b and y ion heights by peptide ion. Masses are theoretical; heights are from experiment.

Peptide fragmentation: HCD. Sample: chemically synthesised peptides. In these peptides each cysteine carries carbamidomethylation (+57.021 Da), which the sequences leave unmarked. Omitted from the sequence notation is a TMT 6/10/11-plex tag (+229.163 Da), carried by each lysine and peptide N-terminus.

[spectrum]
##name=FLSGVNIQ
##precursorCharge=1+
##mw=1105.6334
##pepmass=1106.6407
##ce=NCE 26
mass,I %,annotation
374.203,1,y_3
377.239,9,b_1
490.323,20,b_2
577.355,17,b_3
617.325,2,y_6
634.376,15,b_4
730.409,6,y_7
733.445,51,b_5
847.488,61,b_6
960.572,100,b_7

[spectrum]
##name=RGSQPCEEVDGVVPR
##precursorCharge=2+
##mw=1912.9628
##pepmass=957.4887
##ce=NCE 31
mass,I %,annotation
175.119,5,y_1
272.172,12,y_2
371.240,3,y_3
386.271,10,b_1
527.330,100,y_5
530.325,2,b_3
587.280,2,b_8(2+)
642.357,3,y_6
658.383,4,b_4
694.327,8,b_10(2+)
722.838,5,b_11(2+)
741.425,6,y_7
772.372,12,b_12(2+)
821.906,9,b_13(2+)
870.433,7,b_14(2+)
1044.509,4,b_7
1173.552,5,b_8
1256.594,5,y_11
1272.620,1,b_9
1387.647,55,b_10
1528.706,5,y_14
1642.806,5,b_13

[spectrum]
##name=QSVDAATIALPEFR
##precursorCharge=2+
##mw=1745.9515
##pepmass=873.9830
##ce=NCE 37
mass,I %,annotation
175.119,49,y_1
322.187,100,y_2
358.229,73,b_1
445.261,46,b_2
451.230,2,y_3
544.329,22,b_3
548.283,44,y_4
659.356,93,b_4
661.367,15,y_5
730.393,27,b_5
732.404,20,y_6
801.430,29,b_6
845.488,10,y_7
902.478,34,b_7
946.536,15,y_8
1015.562,15,b_8
1017.573,12,y_9
1086.599,34,b_9
1088.610,56,y_10
1199.683,15,b_10
1203.637,17,y_11
1302.705,7,y_12
1389.737,20,y_13

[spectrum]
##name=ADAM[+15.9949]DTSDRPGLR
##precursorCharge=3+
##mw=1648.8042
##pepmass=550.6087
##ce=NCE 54
mass,I %,annotation
175.119,68,y_1
221.642,6,y_4(2+)
288.203,5,y_2
299.693,40,y_5(2+)
301.207,23,b_1
345.224,11,y_3
357.206,7,y_6(2+)
400.722,22,y_7(2+)
416.234,100,b_2
442.277,75,y_4
451.246,15,y_8(2+)
487.271,38,b_3
508.760,2,y_9(2+)
598.378,2,y_5

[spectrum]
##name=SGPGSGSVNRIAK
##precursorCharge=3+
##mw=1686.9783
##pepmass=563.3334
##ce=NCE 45
mass,I %,annotation
317.202,33,b_1
374.224,32,b_2
376.276,98,y_1
447.313,100,y_2
528.298,33,b_4
560.397,53,y_3
564.802,13,b_10(2+)
615.330,20,b_5
621.344,7,b_11(2+)
656.862,7,b_12(2+)
657.888,20,y_11(2+)
672.351,41,b_6
686.399,23,y_12(2+)
759.383,57,b_7
858.452,12,b_8
972.495,18,b_9
1160.695,11,y_9

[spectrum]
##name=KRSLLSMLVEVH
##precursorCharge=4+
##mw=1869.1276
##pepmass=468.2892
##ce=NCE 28
mass,I %,annotation
156.077,100,y_1
255.145,33,y_2
277.525,2,b_3(3+)
298.674,2,y_5(2+)
315.220,3,b_4(3+)
352.915,4,b_5(3+)
381.925,11,b_6(3+)
384.188,7,y_3
425.605,16,b_7(3+)
463.300,50,b_8(3+)
483.256,15,y_4
496.323,25,b_9(3+)
528.868,2,b_5(2+)
539.337,74,b_10(3+)
572.360,25,b_11(3+)
596.340,9,y_5
637.905,33,b_7(2+)
694.447,50,b_8(2+)
743.981,32,b_9(2+)
808.502,61,b_10(2+)

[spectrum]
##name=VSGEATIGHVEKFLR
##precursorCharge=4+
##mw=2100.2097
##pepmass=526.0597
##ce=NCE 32
mass,I %,annotation
175.119,5,y_1
329.239,2,b_1
386.571,16,y_7(3+)
396.768,3,y_4(2+)
405.578,16,y_8(3+)
416.271,2,b_2
443.273,9,y_9(3+)
461.290,12,y_5(2+)
473.292,7,b_3
476.956,7,y_10(3+)
500.635,5,y_11(3+)
510.824,24,y_6(2+)
541.296,4,b_9(2+)
556.322,1,b_12(3+)
579.353,29,y_7(2+)
590.830,1,b_10(2+)
602.335,27,b_4
605.345,2,b_13(3+)
607.864,100,y_8(2+)
643.040,2,b_14(3+)
664.406,31,y_9(2+)
673.372,24,b_5
714.930,15,y_10(2+)
750.448,5,y_11(2+)
774.419,26,b_6
886.996,2,y_14(2+)
887.504,4,b_7
944.525,5,b_8

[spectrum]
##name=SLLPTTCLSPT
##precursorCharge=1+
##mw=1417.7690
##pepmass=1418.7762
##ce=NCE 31
mass,I %,annotation
217.118,2,y_2
304.150,1,y_3
317.202,9,b_1
430.286,43,b_2
543.370,100,b_3
640.423,4,b_4
741.471,15,b_5
842.518,14,b_6
876.413,11,y_8
989.497,3,y_9
1002.549,30,b_7
1115.633,28,b_8
1202.665,43,b_9